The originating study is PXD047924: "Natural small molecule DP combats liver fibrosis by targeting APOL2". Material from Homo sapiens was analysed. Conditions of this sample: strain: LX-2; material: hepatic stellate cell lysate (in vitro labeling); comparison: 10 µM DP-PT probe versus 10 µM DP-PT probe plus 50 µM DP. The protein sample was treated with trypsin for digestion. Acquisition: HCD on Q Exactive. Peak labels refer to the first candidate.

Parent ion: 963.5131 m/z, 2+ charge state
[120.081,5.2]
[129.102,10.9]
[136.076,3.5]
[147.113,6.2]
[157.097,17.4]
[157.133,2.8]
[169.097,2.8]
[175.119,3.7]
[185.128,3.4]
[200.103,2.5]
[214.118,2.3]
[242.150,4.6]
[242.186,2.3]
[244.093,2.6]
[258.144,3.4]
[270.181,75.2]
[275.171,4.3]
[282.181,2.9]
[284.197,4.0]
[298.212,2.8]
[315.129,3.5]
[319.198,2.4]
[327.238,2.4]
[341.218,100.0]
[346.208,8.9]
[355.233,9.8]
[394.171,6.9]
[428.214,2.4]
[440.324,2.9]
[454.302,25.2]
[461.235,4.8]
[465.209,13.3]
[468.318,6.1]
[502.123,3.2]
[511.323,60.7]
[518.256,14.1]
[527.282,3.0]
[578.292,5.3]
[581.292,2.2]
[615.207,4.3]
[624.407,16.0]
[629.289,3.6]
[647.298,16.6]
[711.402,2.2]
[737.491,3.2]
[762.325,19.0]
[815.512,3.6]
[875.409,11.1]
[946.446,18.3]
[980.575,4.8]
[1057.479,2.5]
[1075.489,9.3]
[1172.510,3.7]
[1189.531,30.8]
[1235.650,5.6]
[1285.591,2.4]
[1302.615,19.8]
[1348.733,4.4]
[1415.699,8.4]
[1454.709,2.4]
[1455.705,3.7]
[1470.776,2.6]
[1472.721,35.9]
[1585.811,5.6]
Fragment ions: b3 (341.218), b2 (270.181), b5 (511.323), y14 (1472.721), y11 (1189.531), b4 (454.302), y12 (1302.615), y7 (762.325), y9 (946.446), b1 (157.097), y6 (647.298), b6 (624.407), y5 (518.256), y9-NH3++ (465.209), y8 (875.409), a1 (129.102), int. LAIG (355.233), y10 (1075.489), y3 (346.208), y13 (1415.699), y1 (147.113), y15 (1585.811), y4 (461.235), b9 (980.575), int. AIG (242.150), y2 (275.171), int. IGL (284.197), y11-NH3 (1172.510), y14-NH3 (1455.705), y6-H2O (629.289), int. NEA (315.129), y2-NH3 (258.144), int. LA (185.128), b7 (737.491), int. LA-CO (157.133), int. LAI (298.212), int. NE (244.093), y10-H2O (1057.479), int. AQ (200.103), y14-H2O (1454.709), y12-NH3 (1285.591), int. INEA (428.214), a2 (242.186)
Candidate sequences:
  [Carbamyl]-ILAIGLINEALDEGDAQK (90%)
Mods: carbamylation on the N-terminus | Molecular formula: C83H140N22O30 | Cleavages seen: 17 of 17 | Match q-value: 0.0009